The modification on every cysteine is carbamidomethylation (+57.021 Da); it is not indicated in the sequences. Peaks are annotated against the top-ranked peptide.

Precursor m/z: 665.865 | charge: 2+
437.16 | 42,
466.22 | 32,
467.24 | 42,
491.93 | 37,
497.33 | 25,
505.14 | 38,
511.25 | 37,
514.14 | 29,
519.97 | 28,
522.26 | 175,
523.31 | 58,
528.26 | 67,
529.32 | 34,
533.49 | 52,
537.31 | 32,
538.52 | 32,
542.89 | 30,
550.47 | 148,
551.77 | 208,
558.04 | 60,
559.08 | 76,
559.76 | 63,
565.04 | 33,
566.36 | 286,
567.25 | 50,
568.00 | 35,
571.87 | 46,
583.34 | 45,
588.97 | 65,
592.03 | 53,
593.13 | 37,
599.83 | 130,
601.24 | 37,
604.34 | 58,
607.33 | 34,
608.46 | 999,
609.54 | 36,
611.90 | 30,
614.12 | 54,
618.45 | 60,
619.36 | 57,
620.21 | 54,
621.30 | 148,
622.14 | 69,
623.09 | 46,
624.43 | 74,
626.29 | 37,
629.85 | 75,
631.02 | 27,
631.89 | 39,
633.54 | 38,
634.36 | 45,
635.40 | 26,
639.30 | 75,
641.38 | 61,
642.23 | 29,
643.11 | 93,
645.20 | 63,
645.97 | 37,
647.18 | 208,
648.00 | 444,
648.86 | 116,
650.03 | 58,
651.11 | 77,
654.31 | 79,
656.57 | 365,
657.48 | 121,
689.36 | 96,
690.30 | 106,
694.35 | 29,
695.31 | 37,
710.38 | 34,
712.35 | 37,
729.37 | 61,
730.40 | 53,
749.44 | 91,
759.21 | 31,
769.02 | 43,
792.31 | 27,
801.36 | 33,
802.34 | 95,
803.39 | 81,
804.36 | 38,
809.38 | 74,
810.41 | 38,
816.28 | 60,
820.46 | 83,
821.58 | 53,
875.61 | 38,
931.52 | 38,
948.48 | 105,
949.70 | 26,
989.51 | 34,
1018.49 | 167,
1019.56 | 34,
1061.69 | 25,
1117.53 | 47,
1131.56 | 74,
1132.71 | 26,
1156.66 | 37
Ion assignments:
| m/z | ion |
|---|---|
| 522.26 | y4 |
| 621.30 | y5 +V |
| 749.44 | y6 +Q |
| 820.46 | y7 +A |
| 948.48 | y8 +Q |
| 608.46 | y11^2 +PGL |
| 511.25 | b5 |
| 710.38 | b7 +AQ |
| 809.38 | b8 +V |
| 1156.66 | b11 +PLH |
| 604.34 | y5-NH3 |
| 792.31 | b8-NH3 |
| 656.57 | parent-H2O^2 |
| 523.31 | y4 M+1 |
| 622.14 | y5 M+1 |
| 810.41 | b8 M+1 |
| 821.58 | y7 M+1 |
Rank 1: DPGLQAQVPLHR, secure, 99%
Formula: C58H95N19O17; Bonds covered: 7 of 11; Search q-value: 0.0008; Source protein: Predicted gene 4779 (Gm4779, A0A1B0GR91); Location: 447-458; Measured neutral mass: 1329.715 Da; Order taken from the database: P2-L4, P9-H11

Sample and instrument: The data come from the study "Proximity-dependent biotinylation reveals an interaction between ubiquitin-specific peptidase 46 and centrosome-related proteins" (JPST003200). Source species: Mus musculus. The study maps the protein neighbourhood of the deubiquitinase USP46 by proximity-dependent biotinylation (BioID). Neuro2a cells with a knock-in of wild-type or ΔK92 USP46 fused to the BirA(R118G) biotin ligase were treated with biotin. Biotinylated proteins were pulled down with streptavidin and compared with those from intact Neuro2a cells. Conditions of this sample: strain: Neuro2a; material: cells; treatment: biotin; extract: streptavidin pull-down, SDS-PAGE gel slice, in-gel trypsin digest; method: nanoLC C18, LTQ-Orbitrap Velos Pro, data-dependent CID. For digestion, trypsin was used. The fragment scans are low resolution (about ±0.5 m/z).